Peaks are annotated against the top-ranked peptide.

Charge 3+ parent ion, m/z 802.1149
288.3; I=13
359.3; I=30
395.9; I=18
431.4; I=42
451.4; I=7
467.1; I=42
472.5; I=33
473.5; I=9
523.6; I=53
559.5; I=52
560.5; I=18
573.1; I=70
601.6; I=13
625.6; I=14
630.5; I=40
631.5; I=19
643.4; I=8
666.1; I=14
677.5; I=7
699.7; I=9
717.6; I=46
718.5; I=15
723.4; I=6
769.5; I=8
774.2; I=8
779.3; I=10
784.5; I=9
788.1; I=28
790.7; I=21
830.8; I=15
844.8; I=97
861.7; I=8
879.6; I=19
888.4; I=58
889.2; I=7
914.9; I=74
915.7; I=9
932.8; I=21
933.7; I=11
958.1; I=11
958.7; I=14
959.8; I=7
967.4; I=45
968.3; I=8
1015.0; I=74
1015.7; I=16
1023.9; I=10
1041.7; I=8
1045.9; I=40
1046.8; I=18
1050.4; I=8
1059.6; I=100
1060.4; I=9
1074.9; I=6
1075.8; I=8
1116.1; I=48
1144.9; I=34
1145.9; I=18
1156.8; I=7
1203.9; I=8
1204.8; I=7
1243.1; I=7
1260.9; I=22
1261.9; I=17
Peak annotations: y2 +LR at 288.3 | y4 +LA at 472.5 | y5 +S at 559.5 | y6 +A at 630.5 | y7 +S at 717.6 | y8 +L at 830.8 | y10 +DE at 1074.9 | y11 +E at 1203.9 | y12 +G at 1260.9 | b4 at 677.5 | b5 +L at 790.7 | b5++ at 395.9 | b6 +A at 861.7 | b6++ at 431.4 | b7 +A at 932.8 | b7++ at 467.1 | b8 +I at 1045.9 | b8++ at 523.6 | b9 +V at 1144.9 | b9++ at 573.1 | b10++ +G at 601.6 | b11++ +E at 666.1 | b12++ +D at 723.4 | b13++ +E at 788.1 | b14++ +L at 844.8 | b15++ +S at 888.4 | b17++ +AS at 967.4 | b18++ +L at 1023.9 | b13-H2O++ at 779.3 | b16-H2O++ at 914.9 | b17-H2O++ at 958.1 | b18-H2O++ at 1015.0 | b19-H2O++ at 1050.4 | y3 or y7++ at 359.3 | y4 isotope at 473.5 | y5 isotope at 560.5 | y6 isotope at 631.5 | y7 isotope at 718.5 | b7 isotope at 933.7 | b8 isotope at 1046.8 | b9 isotope at 1145.9 | y11 isotope at 1204.8 | y12 isotope at 1261.9
Peptide: (tmtpro)-TAAELAAIVGEDELSASLALR
Assignment confidence: near certain, 99%
Runners-up: none close
Mods: a TMTpro tag on the N-terminus
Error: +2.0 ppm
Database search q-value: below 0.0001
Protein match: Gem-associated protein 5 (GEMIN5, Q8TEQ6)
Protein positions: 1070-1090

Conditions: The sample was prepared from Homo sapiens. Conditions of this sample: strain: Ramos; material: cells. The protease here was trypsin. Ion dissociation was performed by CID. Fragments were measured at unit resolution, so match them within 0.5 m/z.